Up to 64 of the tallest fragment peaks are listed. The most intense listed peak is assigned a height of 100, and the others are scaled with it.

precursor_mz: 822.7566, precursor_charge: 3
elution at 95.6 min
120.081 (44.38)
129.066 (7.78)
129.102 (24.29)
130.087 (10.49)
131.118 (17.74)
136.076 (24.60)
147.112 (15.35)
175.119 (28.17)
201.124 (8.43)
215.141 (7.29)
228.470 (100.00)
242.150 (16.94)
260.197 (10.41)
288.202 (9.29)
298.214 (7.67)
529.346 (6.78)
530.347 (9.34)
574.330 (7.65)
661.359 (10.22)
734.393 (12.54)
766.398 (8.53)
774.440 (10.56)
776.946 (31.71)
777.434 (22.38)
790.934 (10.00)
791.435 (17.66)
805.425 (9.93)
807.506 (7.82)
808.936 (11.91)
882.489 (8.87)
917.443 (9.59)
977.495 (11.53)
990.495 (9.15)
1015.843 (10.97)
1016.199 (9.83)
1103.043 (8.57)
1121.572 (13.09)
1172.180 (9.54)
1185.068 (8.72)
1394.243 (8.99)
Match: LAILAEQYDQSISEMLSSQALR (very likely, 90%)
Molecular formula: C106H176N28O37S | Mass error: +0.3 ppm | Intensity explained: 18% | Bonds covered: 7 of 21 | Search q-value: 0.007 | Protein: Isoform 2 of Serine/threonine-protein kinase TAO2 (TAOK2, Q9UL54-2) | Position in protein: 796-817 | Organism: Homo sapiens | Residues the ladder does not order: L1-I3, L4-I12, S13-M15, S18-A20
What each peak is: 136.076 is Y immonium | 175.119 is y1 | 288.202 is y2 | 298.214 is b3 | 574.330 is y5 | 661.359 is y6 | 774.440 is y7 | 1121.572 is y10

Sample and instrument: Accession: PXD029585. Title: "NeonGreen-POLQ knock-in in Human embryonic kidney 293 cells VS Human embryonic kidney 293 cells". Taxonomy: Homo sapiens. Pull-down of endogenously NeonGreen-tagged DNA polymerase theta (Polθ) from nuclear extracts of HEK-293T knock-in cells to identify its binding partners, compared with the same beads incubated in extracts of untagged parental HEK cells. The study addresses how Polθ repairs DNA double-strand breaks in mitosis and interacts with homologous recombination proteins; three independent experiments were analysed. The protein sample was treated with trypsin for digestion. Spectra were recorded on Orbitrap Exploris 480 using HCD fragmentation.